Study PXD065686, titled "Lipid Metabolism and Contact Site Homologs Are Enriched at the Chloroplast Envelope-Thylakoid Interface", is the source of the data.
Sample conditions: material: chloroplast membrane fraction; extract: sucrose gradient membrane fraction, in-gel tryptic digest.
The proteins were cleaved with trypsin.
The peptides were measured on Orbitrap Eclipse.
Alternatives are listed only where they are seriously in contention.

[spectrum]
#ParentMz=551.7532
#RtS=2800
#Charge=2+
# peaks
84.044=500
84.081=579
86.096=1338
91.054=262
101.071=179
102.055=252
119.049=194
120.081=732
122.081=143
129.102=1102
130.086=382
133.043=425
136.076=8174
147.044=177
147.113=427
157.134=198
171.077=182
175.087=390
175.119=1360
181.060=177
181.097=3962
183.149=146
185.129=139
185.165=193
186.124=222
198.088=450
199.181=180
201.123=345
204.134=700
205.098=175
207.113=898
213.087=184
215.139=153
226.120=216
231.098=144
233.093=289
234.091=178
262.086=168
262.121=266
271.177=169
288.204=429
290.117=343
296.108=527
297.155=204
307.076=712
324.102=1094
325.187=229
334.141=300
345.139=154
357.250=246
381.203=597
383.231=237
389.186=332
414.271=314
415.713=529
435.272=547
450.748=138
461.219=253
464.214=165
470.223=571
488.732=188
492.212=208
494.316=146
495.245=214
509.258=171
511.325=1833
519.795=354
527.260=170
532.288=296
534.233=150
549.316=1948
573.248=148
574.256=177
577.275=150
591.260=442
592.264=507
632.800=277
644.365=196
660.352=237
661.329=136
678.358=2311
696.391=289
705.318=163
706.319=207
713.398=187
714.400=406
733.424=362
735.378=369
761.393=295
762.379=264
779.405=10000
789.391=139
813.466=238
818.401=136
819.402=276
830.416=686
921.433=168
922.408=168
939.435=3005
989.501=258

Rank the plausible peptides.
#1 YC[Carbamidomethyl]TENFLR, firm, 99%

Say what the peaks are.
immonium E-H2O	84.044
immonium L/I	86.096
immonium E	102.055
immonium F	120.081
immonium C(cam)	133.043
immonium Y	136.076
y1	175.119
internal TE-H2O	213.087
internal TE	231.098
internal C[Carbamidomethyl]T-CO	234.091
internal C[Carbamidomethyl]T	262.086
internal NF	262.121
y2-NH3	271.177
y2	288.204
a2	296.108
b2	324.102
internal TEN	345.139
y6-H2O++	381.203
y3	435.272
y7-H2O++	461.219
y7++	470.223
internal TENF	492.212
y4-NH3	532.288
y4	549.316
y5-H2O	660.352
y5-NH3	661.329
y5	678.358
y6-H2O	761.393
y6-NH3	762.379
y6	779.405
y7-H2O	921.433
y7-NH3	922.408
y7	939.435